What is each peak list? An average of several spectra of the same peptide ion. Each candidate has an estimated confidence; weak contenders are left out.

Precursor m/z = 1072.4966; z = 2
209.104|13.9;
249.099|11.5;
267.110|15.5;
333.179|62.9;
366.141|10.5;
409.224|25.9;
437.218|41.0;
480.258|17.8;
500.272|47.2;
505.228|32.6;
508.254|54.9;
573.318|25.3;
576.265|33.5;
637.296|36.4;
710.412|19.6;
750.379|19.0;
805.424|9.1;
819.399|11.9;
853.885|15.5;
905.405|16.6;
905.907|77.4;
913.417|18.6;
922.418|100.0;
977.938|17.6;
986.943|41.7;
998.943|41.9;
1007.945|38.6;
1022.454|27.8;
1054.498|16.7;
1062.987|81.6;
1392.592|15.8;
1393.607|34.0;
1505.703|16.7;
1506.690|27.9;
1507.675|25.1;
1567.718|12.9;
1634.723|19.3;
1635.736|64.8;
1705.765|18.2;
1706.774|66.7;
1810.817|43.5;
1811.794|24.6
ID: VAEHAEICGRCVSNVAGDGEK [0.90]
Modifications: none | Calculated monoisotopic mass: 2142.9786 Da | Share of listed intensity explained: 24% | Order not fixed by the main ion series: V1-H4, C8-V15, G17-D18, G19-K21
Peaks accounted for: y3 +GEK (333.179) | y5 +GD (505.228) | y6 +A (576.265) | b4 (437.218) | b5 +A (508.254) | b6 +E (637.296) | b7 +I (750.379) | a4 (409.224) | a5 (480.258)

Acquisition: Sampled organism(s): Escherichia coli. Fragmentation = HCD.